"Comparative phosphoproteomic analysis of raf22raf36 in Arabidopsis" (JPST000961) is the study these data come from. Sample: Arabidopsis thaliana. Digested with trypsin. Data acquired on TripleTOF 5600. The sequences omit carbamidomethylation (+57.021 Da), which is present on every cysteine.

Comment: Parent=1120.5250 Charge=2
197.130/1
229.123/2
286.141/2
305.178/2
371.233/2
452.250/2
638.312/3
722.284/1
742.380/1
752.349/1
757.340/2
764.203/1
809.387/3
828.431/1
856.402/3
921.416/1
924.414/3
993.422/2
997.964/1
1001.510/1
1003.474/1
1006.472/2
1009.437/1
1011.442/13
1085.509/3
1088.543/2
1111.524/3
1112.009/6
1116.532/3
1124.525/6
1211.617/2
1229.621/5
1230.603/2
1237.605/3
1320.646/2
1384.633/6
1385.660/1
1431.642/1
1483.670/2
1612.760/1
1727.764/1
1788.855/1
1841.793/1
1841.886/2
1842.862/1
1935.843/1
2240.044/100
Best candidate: DLGINDEVM(+15.99)LLSDGNGEFTGK
Est. probability: 99%
Theoretical neutral mass: 2239.0314 Da | Precursor mass error: +1.8 ppm | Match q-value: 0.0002 | From protein: Peroxiredoxin-2E, chloroplastic (PRXIIE, Q949U7) | Location: 161-181
Identified fragments: 286.141 (b3); 305.178 (y3); 452.250 (y4); 638.312 (y6); 752.349 (y7); 757.340 (b7); 809.387 (y8); 856.402 (b8); 921.416 (y17++); 924.414 (y9); 993.422 (y10-H2O); 997.964 (y19-NH3++); 1006.472 (y19++); 1011.442 (y10); 1111.524 (precursor-H2O++); 1112.009 (precursor-NH3++); 1116.532 (b10); 1124.525 (y11); 1211.617 (b11-H2O); 1229.621 (b11); 1237.605 (y12); 1320.646 (y13-CH4SO); 1384.633 (y13); 1431.642 (b13); 1612.760 (y15); 1727.764 (y16); 1841.793 (y17); 1935.843 (b18); 2240.044 (precursor)